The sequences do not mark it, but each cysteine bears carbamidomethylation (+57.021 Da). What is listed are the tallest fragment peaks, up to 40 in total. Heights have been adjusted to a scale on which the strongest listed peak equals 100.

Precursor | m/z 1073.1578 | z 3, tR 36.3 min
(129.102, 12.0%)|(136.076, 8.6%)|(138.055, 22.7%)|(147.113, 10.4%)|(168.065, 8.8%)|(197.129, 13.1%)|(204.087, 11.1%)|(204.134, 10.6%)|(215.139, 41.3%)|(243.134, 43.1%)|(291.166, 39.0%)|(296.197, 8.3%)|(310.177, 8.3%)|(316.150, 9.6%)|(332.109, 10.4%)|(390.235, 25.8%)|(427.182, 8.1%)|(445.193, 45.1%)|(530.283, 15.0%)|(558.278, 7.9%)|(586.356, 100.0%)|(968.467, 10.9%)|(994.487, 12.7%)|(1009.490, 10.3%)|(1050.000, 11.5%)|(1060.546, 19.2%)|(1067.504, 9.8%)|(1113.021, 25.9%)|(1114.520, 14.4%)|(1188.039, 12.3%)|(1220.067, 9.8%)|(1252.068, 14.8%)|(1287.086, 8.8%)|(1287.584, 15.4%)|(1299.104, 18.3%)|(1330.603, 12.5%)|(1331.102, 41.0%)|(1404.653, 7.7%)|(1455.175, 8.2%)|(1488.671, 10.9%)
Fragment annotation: {"y1 +K": 147.113, "y2 +G": 204.134, "y3 +S": 291.166, "y4 +V": 390.235, "y6 +PV": 586.356, "y10": 1060.546, "y22^2+": 1287.086, "y23^2+ +S": 1330.603, "b2 +LE": 243.134, "b4 +SD": 445.193, "b5 +I": 558.278, "y1-18": 129.102, "b4-18": 427.182, "a2": 215.139, "a5": 530.283, "int PV": 197.129, "int PVV": 296.197, "int SDI": 316.150, "int ESD": 332.109, "imm(Y)": 136.076, "y22^2+ isotope": 1287.584}
Assignment: LESDISAQM(ox)EYCRTPCTVSCNIPVVSGK (0.90)
PTMs: oxidation on M9; Calculated monoisotopic mass: 3216.4560 Da; Mass error: -1.4 ppm; Matched intensity: 63%; Neutral mass: 3216.452 Da; Order not shown by the fragments: L1-E2, S3-D4, A7-V18, S19-I22, P23-V24

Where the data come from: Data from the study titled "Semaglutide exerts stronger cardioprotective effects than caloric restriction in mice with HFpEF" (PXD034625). This sample is of Mus musculus origin. The sample: material: blood plasma. The protease here was trypsin. Tandem mass spectra were obtained by HCD.